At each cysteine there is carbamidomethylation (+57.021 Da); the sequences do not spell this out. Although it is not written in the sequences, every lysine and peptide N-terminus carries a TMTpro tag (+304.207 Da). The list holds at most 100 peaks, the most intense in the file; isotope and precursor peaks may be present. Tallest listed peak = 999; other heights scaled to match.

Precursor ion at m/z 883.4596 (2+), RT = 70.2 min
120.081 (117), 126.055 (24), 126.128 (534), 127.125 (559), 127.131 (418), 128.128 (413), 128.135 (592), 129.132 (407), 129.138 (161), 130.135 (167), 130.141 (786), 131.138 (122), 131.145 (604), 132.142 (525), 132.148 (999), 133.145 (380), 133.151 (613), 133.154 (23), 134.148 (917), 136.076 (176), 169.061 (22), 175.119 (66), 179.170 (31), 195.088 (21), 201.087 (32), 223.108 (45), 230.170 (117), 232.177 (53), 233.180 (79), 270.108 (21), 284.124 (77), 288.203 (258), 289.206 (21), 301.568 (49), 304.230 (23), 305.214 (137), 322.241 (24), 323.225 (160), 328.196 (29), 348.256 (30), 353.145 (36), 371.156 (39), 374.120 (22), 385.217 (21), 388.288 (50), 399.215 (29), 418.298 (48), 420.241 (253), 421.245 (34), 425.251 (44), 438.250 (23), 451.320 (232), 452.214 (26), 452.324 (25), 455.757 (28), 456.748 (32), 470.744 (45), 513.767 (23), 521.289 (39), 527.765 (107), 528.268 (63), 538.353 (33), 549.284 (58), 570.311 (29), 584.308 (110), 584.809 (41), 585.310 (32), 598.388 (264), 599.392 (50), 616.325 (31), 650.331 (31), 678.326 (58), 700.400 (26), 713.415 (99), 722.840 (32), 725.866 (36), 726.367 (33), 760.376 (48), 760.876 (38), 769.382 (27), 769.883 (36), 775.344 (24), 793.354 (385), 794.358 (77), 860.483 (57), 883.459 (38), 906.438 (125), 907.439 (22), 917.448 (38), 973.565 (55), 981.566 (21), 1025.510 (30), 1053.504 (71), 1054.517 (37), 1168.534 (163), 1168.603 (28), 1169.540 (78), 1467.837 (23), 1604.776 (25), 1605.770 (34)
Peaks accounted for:
  451.320 y1 +K
  598.388 y2 +F
  713.415 y3 +D
  860.483 y4 +F
  973.565 y5 +L
  420.241 b1 +D
  549.284 b2 +E
  678.326 b3 +E
  793.354 b4 +D
  906.438 b5 +L
  1053.504 b6 +F
  1168.534 b7 +D
  775.344 b4-H2O
  521.289 a2
  650.331 a3
  1025.510 a6
  883.459 prec^2
  374.120 internal EED
  120.081 immonium F
  305.214 whole tag
  126.128 reporter ion
  127.125 reporter ion
  127.131 reporter ion
  128.128 reporter ion
  128.135 reporter ion
  129.132 reporter ion
  129.138 reporter ion
  130.135 reporter ion
  130.141 reporter ion
  131.138 reporter ion
  131.145 reporter ion
  132.142 reporter ion
  132.148 reporter ion
  133.145 reporter ion
  133.151 reporter ion
  133.154 reporter ion
  134.148 reporter ion
  421.245 b1+i
  452.324 y1+i
  599.392 y2+i
  794.358 b4+i
  907.439 b5+i
  1054.517 b6+i
  1169.540 b7+i
Ranking:
1) DEEDLFDFK, probability 99%
PTMs: only the fixed ones
Molecular formula: C68[13C]14H122N12[15N]4O26
Error: -1.2 ppm
Share of listed intensity explained: 80%
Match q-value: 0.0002
Source protein: PHD finger protein 20-like protein 1 (Phf20l1, Q4V9H5)
Location: 80-88
Stretches of unproven order: none

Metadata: The analysed material came from Rattus norvegicus. Protein digestion was performed with trypsin. Tandem mass spectra were obtained on Orbitrap Fusion by means of HCD fragmentation.